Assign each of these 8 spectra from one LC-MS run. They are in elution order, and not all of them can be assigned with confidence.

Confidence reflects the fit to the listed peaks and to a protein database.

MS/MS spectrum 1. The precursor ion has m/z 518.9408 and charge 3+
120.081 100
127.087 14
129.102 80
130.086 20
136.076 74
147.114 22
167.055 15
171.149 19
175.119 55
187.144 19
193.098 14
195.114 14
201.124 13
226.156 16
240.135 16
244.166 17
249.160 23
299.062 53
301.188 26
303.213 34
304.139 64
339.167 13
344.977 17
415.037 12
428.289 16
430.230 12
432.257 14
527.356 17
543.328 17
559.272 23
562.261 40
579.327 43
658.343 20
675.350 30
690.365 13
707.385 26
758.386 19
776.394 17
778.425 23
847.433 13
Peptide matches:
1. FREELTAQFEKR selected as M+1, probability 99%
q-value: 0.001
Observed mass: 1553.801 Da (M+1 peak)
Assignments:
| m/z | ion |
|---|---|
| 120.081 | imm. F |
| 175.119 | y1 |
| 303.213 | y2 |
| 432.257 | y3 |
| 562.261 | b4 |
| 579.327 | y4 |
| 675.350 | b5 |
| 707.385 | y5 |
| 758.386 | b6-H2O |
| 776.394 | b6 |
| 778.425 | y6 |
| 847.433 | b7 |

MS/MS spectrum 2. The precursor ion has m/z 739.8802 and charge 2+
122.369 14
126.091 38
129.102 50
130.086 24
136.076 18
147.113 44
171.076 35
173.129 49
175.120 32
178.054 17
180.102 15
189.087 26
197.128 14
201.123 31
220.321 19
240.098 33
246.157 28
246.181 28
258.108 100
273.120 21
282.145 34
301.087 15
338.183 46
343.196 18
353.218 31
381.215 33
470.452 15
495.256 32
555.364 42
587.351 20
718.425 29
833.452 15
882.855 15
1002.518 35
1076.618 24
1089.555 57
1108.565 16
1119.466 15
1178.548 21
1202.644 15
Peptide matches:
1. STSLSSDNVNNIVK selected as M+1, probability 99%
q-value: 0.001
Observed mass: 1477.746 Da (M+1 peak)
Assignments:
| m/z | ion |
|---|---|
| 129.102 | y1-H2O |
| 130.086 | y1-NH3 |
| 147.113 | y1 |
| 171.076 | b2-H2O |
| 189.087 | b2 |
| 246.181 | y2 |
| 258.108 | b3-H2O |
| 587.351 | y5 |
| 1002.518 | y9 |
| 1089.555 | y10 |
| 1202.644 | y11 |

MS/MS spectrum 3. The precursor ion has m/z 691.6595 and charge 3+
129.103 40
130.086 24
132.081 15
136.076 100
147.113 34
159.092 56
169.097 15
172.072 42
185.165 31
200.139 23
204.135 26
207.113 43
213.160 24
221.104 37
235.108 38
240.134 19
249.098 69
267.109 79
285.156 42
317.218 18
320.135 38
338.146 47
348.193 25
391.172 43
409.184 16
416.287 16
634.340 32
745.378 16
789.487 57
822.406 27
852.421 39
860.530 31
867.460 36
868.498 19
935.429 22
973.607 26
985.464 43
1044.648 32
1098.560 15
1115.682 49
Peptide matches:
1. NIM[+15.9949]EKDDVYWQTSELGK selected as M+1, probability 80%
Observed mass: 2071.957 Da (M+1 peak)
Assignments:
| m/z | ion |
|---|---|
| 129.103 | y1-H2O |
| 130.086 | y1-NH3 |
| 136.076 | imm. Y |
| 147.113 | y1 |
| 159.092 | imm. W |
| 200.139 | a2 |
| 204.135 | y2 |
| 317.218 | y3 |
| 634.340 | y6 |
| 745.378 | y7-NH3 |

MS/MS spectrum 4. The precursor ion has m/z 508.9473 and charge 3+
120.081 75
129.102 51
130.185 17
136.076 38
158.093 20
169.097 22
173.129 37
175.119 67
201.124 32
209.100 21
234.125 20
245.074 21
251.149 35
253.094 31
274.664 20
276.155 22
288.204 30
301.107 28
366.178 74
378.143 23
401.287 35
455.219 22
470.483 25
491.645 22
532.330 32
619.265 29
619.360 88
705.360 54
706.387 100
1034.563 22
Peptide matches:
1. IHDPIEISSMILR selected as M+1, probability 99%
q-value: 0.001
Observed mass: 1523.820 Da (M+1 peak)
Assignments:
| m/z | ion |
|---|---|
| 158.093 | y1-NH3 |
| 173.129 | internal IS-CO |
| 175.119 | y1 |
| 201.124 | internal IS |
| 251.149 | b2 |
| 253.094 | internal HD |
| 288.204 | y2 |
| 366.178 | b3 |
| 401.287 | y3 |
| 532.330 | y4 |
| 619.360 | y5 |
| 705.360 | b6 |
| 706.387 | y6 |

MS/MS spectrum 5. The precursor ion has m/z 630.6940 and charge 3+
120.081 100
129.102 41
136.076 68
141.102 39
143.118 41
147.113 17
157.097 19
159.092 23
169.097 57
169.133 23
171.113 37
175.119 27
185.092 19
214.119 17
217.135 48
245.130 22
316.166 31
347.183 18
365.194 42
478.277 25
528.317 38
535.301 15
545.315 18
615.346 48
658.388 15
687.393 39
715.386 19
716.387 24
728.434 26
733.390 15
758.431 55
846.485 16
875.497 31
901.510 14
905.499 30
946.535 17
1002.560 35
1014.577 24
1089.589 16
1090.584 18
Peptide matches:
1. NIHLGPTLPAFLSPNVAK selected as M+1, probability 99%
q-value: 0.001
Observed mass: 1889.060 Da (M+1 peak)
Assignments:
| m/z | ion |
|---|---|
| 120.081 | imm. F |
| 129.102 | y1-H2O |
| 147.113 | y1 |
| 316.166 | internal PAF |
| 347.183 | b3-H2O |
| 365.194 | b3 |
| 478.277 | b4 |
| 528.317 | y5 |
| 535.301 | b5 |
| 615.346 | y6 |
| 715.386 | b7-H2O |
| 716.387 | b7-H2O isotope |
| 728.434 | y7 |
| 733.390 | b7 |
| 846.485 | b8 |
| 875.497 | y8 |
| 946.535 | y9 |
| 1014.577 | b10 |

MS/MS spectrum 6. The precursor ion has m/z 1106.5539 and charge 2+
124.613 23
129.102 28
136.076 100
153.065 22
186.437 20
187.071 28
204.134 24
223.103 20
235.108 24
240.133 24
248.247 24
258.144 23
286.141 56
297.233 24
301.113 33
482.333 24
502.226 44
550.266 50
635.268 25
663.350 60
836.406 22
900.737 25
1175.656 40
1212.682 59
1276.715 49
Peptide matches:
1. EGVYAGGDSVTGAATVILAM[+15.9949]GAGK selected as M+1, probability 90%
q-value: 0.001
Observed mass: 2211.093 Da (M+1 peak)
Assignments:
| m/z | ion |
|---|---|
| 129.102 | y1-H2O |
| 136.076 | imm. Y |
| 187.071 | b2 |
| 204.134 | y2 |
| 235.108 | internal YA |
| 258.144 | a3 |
| 286.141 | b3 |
| 301.113 | internal AGGD |
| 502.226 | b5-H2O |
| 550.266 | y6 |
| 663.350 | y7 |
| 1175.656 | y13 |

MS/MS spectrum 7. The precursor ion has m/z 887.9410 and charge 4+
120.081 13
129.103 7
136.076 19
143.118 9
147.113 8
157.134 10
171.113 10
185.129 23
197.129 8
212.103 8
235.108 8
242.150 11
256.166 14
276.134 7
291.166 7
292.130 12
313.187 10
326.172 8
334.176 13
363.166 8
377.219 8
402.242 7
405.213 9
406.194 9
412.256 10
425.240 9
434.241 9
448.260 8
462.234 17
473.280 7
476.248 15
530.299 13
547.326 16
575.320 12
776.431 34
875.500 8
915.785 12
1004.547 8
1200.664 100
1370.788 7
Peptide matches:
1. IAFN[+0.9840]ALPHIDVFLDNDYTKEEMKMVHETVK, probability 25%
2. IAFNALPHIDVFLDN[+0.9840]DYTKEEMKMVHETVK, probability 20%
3. QFSSVEQEAIEGIAQHHEKHNGTGYPNRLSGK, probability 5%
Observed mass: 3547.735 Da
Assignments for the first candidate:
| m/z | ion |
|---|---|
| 120.081 | imm. F |
| 129.103 | y1-H2O |
| 136.076 | imm. Y |
| 147.113 | y1 |
| 157.134 | a2 |
| 185.129 | b2 |

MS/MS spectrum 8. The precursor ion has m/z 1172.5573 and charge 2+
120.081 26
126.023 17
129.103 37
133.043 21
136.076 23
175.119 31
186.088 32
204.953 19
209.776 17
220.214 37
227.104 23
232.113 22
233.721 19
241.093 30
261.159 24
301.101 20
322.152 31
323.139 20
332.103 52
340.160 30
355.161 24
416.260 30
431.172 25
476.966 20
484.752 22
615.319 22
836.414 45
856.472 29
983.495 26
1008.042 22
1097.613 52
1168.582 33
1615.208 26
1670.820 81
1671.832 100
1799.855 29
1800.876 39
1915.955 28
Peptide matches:
1. GNC[+57.0215]VIEPIYENAFGFSEGIAR selected as M+1, probability 90%
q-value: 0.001
Observed mass: 2343.100 Da (M+1 peak)
Assignments:
| m/z | ion |
|---|---|
| 120.081 | imm. F |
| 133.043 | imm. C(cam) |
| 136.076 | imm. Y |
| 175.119 | y1 |
| 332.103 | b3 |
| 416.260 | y4 |
| 431.172 | b4 |
| 615.319 | y6-NH3 |
| 983.495 | y9 |
| 1168.582 | y11 |
| 1670.820 | y15 |
| 1671.832 | y15 isotope |
| 1799.855 | y16 |

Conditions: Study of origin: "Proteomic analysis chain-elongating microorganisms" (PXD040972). Sample details: organism: Clostridium kluyveri-dominated enrichment culture; material: cell pellet; medium: mineral medium. Proteins were proteolysed with trypsin. Measured on Q Exactive (HCD).